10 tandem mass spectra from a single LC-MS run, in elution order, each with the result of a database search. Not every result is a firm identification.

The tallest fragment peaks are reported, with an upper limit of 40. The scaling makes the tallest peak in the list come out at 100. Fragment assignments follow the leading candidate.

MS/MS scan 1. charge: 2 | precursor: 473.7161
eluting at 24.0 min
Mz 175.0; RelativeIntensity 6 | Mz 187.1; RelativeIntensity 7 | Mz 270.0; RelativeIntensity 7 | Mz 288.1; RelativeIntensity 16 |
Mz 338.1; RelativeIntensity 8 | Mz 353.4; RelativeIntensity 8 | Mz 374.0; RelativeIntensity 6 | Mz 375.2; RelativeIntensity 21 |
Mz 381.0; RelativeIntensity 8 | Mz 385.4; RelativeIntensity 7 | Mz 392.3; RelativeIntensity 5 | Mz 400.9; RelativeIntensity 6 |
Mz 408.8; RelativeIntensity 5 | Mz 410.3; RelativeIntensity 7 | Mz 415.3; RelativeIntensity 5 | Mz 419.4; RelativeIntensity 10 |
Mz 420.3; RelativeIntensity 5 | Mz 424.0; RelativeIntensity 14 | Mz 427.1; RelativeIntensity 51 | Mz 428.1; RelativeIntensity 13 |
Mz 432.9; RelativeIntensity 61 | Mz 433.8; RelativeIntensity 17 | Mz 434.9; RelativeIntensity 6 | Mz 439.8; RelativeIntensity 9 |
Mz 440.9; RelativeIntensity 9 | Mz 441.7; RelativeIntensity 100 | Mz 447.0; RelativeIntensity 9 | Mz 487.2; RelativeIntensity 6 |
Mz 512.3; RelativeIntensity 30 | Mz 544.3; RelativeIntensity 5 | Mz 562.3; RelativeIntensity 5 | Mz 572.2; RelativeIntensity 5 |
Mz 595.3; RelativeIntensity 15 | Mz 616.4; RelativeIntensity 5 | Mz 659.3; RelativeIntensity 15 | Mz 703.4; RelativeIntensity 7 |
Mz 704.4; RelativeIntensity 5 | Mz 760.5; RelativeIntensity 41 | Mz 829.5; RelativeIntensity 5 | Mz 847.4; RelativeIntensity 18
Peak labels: 175.0 y1; 270.0 b2-18; 288.1 b2; 375.2 y3; 512.3 y4; 572.2 b4; 659.3 y5
Interpretation: (+27.99)-MQM(+15.99)HSLR
Confidence in the match: 0.35
Next best: -

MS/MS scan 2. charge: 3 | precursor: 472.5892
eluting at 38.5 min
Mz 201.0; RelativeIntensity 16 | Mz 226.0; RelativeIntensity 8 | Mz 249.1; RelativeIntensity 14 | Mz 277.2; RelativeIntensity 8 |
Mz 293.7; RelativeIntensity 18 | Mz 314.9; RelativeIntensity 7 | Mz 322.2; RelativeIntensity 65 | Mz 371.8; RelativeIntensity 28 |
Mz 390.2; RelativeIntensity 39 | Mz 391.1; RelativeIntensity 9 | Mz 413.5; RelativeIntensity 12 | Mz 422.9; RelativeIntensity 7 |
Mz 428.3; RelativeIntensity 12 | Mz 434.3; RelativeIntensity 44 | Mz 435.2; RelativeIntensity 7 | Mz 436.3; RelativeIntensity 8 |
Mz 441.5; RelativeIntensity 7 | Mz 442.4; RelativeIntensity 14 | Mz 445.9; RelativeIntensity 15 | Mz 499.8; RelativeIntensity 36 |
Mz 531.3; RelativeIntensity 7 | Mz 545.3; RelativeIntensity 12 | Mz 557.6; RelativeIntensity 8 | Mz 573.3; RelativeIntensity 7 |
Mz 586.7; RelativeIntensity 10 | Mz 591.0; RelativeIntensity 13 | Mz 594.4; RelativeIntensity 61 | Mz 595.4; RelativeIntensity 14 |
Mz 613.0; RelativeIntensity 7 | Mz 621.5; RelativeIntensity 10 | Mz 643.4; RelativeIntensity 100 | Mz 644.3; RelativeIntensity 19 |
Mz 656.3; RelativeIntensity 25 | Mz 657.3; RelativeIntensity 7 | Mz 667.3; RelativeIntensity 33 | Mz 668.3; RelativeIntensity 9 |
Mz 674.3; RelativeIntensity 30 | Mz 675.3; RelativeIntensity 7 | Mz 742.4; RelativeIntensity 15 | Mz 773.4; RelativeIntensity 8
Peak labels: 201.0 a2; 293.7 y5^2+; 322.2 y6^2+; 371.8 y7^2+; 390.2 y3; 391.1 y3 isotope; 434.3 y12^3+; 545.3 a5; 557.6 b11^2+; 573.3 b5; 594.4 y11^2+; 621.5 b12^2+; 643.4 y6; 644.3 y6 isotope; 674.3 b6; 675.3 b6 isotope; 742.4 y7; 773.4 b7
Interpretation: DIKDTTVGT(-18.01)LSQR
Confidence in the match: 0.85
Next best: -
Molecular formula: C59H102N18O22
Calculated mass: 1414.7416 Da
Bond coverage: 9 of 12

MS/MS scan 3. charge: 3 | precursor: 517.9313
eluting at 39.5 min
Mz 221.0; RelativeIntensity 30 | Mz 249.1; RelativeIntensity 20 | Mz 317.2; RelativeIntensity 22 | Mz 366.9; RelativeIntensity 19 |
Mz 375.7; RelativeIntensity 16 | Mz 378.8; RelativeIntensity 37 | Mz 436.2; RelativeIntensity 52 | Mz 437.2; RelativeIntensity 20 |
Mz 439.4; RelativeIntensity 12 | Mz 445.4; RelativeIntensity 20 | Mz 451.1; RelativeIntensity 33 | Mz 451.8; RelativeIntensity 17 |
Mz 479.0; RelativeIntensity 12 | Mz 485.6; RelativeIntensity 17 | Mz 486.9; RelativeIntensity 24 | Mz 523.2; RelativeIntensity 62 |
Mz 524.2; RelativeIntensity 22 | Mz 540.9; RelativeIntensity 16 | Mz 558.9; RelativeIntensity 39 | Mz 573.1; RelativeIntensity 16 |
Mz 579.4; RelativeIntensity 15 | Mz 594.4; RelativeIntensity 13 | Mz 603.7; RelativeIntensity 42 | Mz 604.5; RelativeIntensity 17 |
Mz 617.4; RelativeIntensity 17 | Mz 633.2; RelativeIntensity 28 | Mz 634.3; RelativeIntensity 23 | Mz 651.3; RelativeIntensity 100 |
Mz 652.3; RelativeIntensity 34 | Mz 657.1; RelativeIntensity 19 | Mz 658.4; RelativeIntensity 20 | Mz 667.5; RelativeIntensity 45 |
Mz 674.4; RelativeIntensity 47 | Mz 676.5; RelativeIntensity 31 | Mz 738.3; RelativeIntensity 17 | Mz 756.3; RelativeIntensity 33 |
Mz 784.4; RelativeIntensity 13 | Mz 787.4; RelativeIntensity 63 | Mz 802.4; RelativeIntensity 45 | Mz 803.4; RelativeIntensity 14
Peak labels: 375.7 y6^2+; 436.2 y3; 437.2 y3 isotope; 451.1 b9^2+; 523.2 y4; 524.2 y4 isotope; 558.9 b11^2+; 633.2 y5-18; 651.3 y5; 652.3 y5 isotope; 676.5 y12^2+; 802.4 b8; 803.4 b8 isotope
Interpretation: VTQGTTS(+27.99)VVQSFNR
Confidence in the match: 0.15
Next best: VTQGTT(+27.99)SVVQSFNR (0.10); VTQGT(+27.99)TSVVQSFNR (0.05)
The fragments leave the site open.

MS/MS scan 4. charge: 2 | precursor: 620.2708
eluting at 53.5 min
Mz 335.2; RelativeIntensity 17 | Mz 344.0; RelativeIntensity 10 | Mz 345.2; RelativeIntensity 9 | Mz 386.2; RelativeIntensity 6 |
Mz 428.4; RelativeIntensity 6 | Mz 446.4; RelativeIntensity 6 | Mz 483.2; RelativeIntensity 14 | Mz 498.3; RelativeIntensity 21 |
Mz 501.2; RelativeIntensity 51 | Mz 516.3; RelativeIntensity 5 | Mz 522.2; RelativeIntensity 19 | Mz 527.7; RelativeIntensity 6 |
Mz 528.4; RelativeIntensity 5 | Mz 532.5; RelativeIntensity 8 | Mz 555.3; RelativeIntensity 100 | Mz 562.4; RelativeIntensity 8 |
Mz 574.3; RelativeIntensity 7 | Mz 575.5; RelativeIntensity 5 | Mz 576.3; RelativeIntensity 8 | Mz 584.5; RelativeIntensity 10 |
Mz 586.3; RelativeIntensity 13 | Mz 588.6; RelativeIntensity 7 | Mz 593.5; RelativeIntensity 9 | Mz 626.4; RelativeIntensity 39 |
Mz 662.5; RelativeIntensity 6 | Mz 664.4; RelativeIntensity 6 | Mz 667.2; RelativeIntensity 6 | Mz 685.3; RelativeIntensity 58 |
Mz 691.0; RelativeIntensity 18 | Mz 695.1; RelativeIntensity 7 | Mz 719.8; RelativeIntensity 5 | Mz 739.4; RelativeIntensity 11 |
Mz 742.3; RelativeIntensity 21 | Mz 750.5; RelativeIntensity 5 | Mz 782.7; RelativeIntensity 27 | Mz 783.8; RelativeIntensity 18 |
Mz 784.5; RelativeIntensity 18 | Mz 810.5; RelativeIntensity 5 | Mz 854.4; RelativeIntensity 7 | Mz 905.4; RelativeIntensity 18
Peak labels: 335.2 y2; 386.2 b3; 483.2 b4-18; 498.3 y3; 501.2 b4; 555.3 y4; 586.3 a5; 626.4 y5; 685.3 b6; 739.4 y6; 742.3 b7; 854.4 y7; 905.4 b8
Interpretation: (+27.99)-LDEDLAGYC(+57.02)R
Confidence in the match: 0.90
Next best: -
Molecular formula: C51H78N14O20S
Calculated mass: 1238.5238 Da
Bond coverage: 6 of 9

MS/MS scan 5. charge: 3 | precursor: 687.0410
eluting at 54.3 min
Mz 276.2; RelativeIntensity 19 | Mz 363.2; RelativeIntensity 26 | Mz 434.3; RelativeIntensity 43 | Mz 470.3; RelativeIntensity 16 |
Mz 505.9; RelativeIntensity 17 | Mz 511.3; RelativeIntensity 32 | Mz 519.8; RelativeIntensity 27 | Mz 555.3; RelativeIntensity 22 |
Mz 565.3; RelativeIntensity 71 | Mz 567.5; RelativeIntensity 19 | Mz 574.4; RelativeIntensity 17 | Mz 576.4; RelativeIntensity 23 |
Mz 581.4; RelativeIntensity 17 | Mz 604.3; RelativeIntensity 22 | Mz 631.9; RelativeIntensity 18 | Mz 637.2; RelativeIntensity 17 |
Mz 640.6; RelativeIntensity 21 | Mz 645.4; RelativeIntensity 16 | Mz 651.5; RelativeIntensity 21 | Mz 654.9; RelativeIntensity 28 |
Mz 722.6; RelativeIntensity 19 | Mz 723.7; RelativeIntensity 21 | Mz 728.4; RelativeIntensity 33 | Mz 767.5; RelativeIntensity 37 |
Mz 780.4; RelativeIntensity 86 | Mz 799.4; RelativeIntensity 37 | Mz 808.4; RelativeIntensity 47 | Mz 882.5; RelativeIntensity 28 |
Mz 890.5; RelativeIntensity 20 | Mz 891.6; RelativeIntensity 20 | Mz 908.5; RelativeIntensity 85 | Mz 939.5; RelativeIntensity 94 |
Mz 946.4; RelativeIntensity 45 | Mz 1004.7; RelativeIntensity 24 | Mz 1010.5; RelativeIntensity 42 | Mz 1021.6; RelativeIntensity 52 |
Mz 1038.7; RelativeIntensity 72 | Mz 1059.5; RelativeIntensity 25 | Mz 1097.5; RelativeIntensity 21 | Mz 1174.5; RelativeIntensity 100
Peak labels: 470.3 b9^2+; 511.3 y9^2+; 519.8 b10^2+; 555.3 b5; 565.3 y5; 567.5 b11-18^2+; 576.4 b11^2+; 640.6 b12^2+; 651.5 b6-17; 767.5 b7; 780.4 y7; 882.5 b8; 890.5 y8-18; 908.5 y8; 939.5 b9; 1021.6 y9; 1038.7 b10
Interpretation: KLQNAIVN(+0.98)GVLQNTETTSK
Confidence in the match: 0.90
Next best: -
Molecular formula: C87H151N25O32
Calculated mass: 2058.0957 Da
Bond coverage: 8 of 18

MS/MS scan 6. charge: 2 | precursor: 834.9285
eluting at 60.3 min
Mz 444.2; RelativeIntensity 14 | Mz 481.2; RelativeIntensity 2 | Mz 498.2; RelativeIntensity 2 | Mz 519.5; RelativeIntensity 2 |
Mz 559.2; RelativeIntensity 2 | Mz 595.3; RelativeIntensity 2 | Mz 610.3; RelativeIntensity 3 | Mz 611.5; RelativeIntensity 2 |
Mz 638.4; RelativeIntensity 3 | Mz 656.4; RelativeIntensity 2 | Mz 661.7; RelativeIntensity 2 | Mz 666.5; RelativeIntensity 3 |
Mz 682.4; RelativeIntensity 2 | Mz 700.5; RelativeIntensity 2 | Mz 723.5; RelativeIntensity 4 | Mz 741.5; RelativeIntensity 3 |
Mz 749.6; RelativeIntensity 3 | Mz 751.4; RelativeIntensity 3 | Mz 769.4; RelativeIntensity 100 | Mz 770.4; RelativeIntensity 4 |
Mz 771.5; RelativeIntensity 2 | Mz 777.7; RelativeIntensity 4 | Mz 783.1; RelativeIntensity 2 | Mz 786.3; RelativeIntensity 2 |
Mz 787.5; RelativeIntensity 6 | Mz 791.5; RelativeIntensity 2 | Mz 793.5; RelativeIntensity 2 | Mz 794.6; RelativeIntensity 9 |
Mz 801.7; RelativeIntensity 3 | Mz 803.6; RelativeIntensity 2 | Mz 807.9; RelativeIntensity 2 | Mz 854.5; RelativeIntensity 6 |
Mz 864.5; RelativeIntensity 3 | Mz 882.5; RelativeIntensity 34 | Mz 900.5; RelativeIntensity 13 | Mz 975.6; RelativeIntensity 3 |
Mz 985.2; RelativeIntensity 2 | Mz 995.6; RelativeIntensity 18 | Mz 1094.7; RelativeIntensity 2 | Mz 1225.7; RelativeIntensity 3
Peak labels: 444.2 y4; 656.4 b7-18; 751.4 y7-18; 769.4 y7; 787.5 b8; 864.5 y8-18; 882.5 y8; 900.5 b9; 995.6 y9; 1094.7 y10; 1225.7 b12
Interpretation: (+27.99)-EAATSSVLLPLDPGDR
Confidence in the match: 0.20
Next best: EAATS(+27.99)SVLLPLDPGDR (0.05); EAATSS(+27.99)VLLPLDPGDR (0.05)
The fragments leave the site open.

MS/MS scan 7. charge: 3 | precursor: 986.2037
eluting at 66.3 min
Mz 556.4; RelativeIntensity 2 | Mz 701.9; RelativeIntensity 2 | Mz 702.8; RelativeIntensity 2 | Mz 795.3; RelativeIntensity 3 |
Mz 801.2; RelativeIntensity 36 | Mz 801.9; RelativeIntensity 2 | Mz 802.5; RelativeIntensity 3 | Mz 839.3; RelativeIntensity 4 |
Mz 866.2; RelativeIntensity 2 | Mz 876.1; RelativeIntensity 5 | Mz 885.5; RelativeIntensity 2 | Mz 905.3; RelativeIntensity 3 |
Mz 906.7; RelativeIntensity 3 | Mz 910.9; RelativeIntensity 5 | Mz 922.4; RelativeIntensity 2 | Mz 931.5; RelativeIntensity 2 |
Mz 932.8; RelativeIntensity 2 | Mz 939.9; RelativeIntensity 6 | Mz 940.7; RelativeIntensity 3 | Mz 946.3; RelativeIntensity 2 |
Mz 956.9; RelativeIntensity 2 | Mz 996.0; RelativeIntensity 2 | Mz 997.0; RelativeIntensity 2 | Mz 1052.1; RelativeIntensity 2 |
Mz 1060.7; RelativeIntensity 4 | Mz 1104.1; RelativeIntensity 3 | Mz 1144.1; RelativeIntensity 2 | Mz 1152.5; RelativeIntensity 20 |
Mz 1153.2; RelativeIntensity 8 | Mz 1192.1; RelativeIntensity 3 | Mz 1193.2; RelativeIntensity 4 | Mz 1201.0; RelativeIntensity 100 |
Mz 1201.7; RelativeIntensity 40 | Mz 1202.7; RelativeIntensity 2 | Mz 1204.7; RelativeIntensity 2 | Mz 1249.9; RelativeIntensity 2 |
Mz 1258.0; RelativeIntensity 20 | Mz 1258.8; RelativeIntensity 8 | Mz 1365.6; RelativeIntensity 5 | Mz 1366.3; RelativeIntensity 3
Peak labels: 801.2 y22^3+; 802.5 y15^2+; 839.3 y23^3+; 910.9 y25^3+; 931.5 y8; 939.9 y17^2+; 1104.1 y20^2+; 1152.5 y21^2+; 1201.0 y22^2+; 1258.0 y23^2+; 1365.6 y25^2+
Interpretation: LLSQNPPSQIFQSLSGN(+0.98)GRPLQPLAHR
Confidence in the match: 0.45
Next best: LLSQNPPSQ(+0.98)IFQSLSGNGRPLQPLAHR (0.20); LLSQNPPSQIFQ(+0.98)SLSGNGRPLQPLAHR (0.10); LLSQNPPSQIFQSLSGNGRPLQPLAHR via the M+1 peak (0.10)
Deamidation and a 13C precursor both add about 1 Da.

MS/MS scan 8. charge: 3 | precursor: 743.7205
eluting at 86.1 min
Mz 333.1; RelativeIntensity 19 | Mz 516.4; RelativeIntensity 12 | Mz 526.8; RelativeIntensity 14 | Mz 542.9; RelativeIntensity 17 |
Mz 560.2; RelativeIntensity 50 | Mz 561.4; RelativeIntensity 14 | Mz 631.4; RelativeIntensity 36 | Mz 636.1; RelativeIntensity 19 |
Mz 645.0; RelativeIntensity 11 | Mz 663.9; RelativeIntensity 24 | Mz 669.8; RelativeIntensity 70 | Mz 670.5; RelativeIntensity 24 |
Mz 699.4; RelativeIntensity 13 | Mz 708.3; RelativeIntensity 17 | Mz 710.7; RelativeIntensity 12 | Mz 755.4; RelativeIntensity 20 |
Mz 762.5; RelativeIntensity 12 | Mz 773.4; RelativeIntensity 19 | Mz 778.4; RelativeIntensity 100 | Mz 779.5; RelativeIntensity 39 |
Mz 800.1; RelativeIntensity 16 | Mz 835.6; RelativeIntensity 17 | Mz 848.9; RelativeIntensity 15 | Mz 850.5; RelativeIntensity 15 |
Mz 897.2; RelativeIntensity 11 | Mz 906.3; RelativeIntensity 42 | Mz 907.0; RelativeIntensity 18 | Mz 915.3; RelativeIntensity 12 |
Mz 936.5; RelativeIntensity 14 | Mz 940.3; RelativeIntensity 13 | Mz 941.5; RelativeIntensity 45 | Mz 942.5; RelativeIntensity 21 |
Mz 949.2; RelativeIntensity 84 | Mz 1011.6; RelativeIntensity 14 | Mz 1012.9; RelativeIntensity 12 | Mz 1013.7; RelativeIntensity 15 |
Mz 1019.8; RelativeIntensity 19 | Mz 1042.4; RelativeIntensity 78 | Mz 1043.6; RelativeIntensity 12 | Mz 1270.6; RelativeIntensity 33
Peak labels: 333.1 y2; 516.4 b5; 560.2 y4; 561.4 y4 isotope; 631.4 y5; 636.1 b13-18^2+; 645.0 b13^2+; 755.4 b8-18; 773.4 b8; 778.4 y6; 779.5 y6 isotope; 800.1 b15^2+; 835.6 b16^2+; 848.9 y15-17^2+ or y15-18^2+; 915.3 y16^2+; 941.5 y7; 942.5 y7 isotope; 949.2 b18^2+; 1042.4 y8 or b19^2+; 1270.6 b13-18
Interpretation: VSTIDGTVITT(+27.99)ATYFANLWK
Confidence in the match: 0.20
Next best: VSTIDGTVIT(+27.99)TATYFANLWK (0.15)
The fragments leave the site open.

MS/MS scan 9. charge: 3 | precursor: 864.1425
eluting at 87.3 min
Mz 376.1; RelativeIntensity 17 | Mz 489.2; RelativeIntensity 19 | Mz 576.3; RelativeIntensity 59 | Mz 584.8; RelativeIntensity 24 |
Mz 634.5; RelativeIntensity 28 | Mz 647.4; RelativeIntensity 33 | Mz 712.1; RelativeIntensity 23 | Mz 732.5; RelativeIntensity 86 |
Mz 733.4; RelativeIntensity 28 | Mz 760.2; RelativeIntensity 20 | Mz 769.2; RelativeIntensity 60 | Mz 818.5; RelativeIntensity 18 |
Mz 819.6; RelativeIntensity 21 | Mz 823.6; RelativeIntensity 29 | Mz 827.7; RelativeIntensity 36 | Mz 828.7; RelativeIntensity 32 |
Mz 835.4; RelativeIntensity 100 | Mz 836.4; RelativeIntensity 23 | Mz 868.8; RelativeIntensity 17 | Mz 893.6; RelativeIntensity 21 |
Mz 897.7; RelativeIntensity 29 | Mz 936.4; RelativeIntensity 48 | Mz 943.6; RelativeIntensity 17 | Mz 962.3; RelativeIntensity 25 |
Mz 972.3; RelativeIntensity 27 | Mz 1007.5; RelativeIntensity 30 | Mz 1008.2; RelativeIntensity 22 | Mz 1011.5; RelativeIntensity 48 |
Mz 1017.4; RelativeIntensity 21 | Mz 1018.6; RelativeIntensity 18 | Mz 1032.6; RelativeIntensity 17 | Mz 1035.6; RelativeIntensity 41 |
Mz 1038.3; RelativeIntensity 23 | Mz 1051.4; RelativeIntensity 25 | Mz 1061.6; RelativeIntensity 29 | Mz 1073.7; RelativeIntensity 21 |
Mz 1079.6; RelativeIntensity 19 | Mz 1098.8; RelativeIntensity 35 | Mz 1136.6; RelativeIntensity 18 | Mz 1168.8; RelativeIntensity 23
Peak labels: 376.1 y3; 489.2 y4; 576.3 y5; 647.4 y6; 732.5 b6; 733.4 b6 isotope; 769.2 b14-18^2+; 818.5 b15-18^2+ or y8-17; 827.7 b15^2+; 835.4 y8; 836.4 y8 isotope; 897.7 b17-18^2+; 936.4 y9; 972.3 b18^2+; 1007.5 b19^2+; 1035.6 y10 or y20^2+; 1051.4 b20^2+; 1098.8 b21-18^2+; 1168.8 b10
Interpretation: MLQM(+15.99)LVLPLIVSSLVTGMASLDNK via the M+1 peak
Confidence in the match: 0.50
Next best: M(+15.99)LQMLVLPLIVSSLVTGMASLDNK via the M+1 peak (0.40)
The fragments leave the site open.

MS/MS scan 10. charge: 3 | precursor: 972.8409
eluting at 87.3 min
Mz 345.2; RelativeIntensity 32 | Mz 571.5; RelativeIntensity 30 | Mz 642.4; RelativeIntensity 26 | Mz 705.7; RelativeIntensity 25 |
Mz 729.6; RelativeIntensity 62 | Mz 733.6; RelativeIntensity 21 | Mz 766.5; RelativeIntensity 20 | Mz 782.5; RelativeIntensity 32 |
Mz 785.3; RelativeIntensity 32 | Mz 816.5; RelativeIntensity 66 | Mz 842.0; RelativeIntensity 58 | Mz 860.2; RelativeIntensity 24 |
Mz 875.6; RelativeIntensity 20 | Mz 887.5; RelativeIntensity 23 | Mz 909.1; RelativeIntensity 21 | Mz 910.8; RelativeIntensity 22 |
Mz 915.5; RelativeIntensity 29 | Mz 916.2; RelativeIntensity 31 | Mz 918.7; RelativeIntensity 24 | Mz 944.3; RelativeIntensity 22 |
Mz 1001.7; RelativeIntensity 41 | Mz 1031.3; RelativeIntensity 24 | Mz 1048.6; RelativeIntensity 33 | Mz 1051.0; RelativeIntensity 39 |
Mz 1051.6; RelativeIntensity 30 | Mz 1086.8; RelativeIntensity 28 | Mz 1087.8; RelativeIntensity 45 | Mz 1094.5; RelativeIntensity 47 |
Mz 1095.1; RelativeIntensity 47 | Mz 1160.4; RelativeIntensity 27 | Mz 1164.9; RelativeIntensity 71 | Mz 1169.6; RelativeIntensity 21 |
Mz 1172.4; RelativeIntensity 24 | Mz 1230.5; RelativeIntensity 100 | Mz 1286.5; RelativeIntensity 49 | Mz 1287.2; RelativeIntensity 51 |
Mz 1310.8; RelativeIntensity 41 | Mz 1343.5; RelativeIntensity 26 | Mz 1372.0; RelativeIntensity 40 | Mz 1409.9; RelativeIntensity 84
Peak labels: 345.2 y3; 571.5 y5; 642.4 y6; 705.7 b14^2+; 729.6 y7; 785.3 b15^2+; 816.5 y8; 842.0 b16^2+; 915.5 y9 or b17^2+; 918.7 b9; 944.3 b18^2+; 1001.7 b19^2+; 1051.0 b20^2+; 1087.8 y11; 1094.5 b21^2+ or b11-18; 1164.9 b23-18^2+; 1230.5 b24^2+; 1286.5 b25^2+; 1310.8 b13; 1372.0 b27^2+; 1409.9 b14
Interpretation: S(+27.99)EAAMTVLSGHVVVC(+57.02)IFGDVSSALIGLR
Confidence in the match: 0.30
Next best: SEAAMTVLS(+27.99)GHVVVC(+57.02)IFGDVSSALIGLR (0.30); SEAAMT(+27.99)VLSGHVVVC(+57.02)IFGDVSSALIGLR (0.15); (+27.99)-SEAAMTVLSGHVVVC(+57.02)IFGDVSSALIGLR (0.10)
The fragments leave the site open.

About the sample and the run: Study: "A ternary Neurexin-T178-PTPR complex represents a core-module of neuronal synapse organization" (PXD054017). Organisms in this study: Mus musculus and Rattus norvegicus. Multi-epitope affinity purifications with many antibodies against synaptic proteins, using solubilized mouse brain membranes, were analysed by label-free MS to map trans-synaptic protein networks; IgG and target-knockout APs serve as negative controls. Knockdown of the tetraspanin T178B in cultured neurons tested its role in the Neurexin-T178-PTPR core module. The sample: material: brain membrane fraction; treatment: affinity purification with anti-NRX1-3; method: Orbitrap Elite, CID top10. The proteins underwent trypsin digestion. Which fragmentation method? CID. Low-resolution MS/MS; allow 0.5 m/z on fragment masses.